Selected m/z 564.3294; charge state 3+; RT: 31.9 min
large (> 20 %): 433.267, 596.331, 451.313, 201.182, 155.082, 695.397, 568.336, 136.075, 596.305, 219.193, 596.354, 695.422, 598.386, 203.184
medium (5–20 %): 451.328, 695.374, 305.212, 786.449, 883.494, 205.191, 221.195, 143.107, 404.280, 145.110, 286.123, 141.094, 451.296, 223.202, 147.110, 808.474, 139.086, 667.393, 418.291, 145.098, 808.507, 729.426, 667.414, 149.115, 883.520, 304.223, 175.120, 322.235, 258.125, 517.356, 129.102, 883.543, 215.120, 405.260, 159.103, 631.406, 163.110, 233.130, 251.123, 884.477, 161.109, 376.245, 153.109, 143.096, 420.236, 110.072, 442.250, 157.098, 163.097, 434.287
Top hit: [iTRAQ8plex]-QYVIPGMFK[iTRAQ8plex] 0.99
Modified residues: an iTRAQ 8-plex tag on the N-terminus and an iTRAQ 8-plex tag on K9
Calculated mass: 1689.9738 Da
Intensity explained: 48%
Bond coverage: 8 of 8
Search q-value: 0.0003
Source protein: Iron-responsive element-binding protein 1 (ACO1, A0ABI7X6T6)
Location: 635-643
Neutral mass: 1689.966 Da
Assigned peaks: 433.267 is b1, 596.331 is b2, 451.313 is y1, 155.082 is int PG, 695.397 is b3, 568.336 is a2, 136.075 is Y immonium, 598.386 is y2, 305.212 is cleaved tag, 786.449 is y4, 883.494 is y5, 808.474 is b4, 729.426 is y3, 667.414 is a3, 442.250 is y5++, 434.287 is y1-NH3

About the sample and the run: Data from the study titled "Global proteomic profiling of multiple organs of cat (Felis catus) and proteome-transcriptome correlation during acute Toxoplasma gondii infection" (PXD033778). The sample under study is from Felis catus. The protease here was trypsin. Spectrometer: TripleTOF 5600.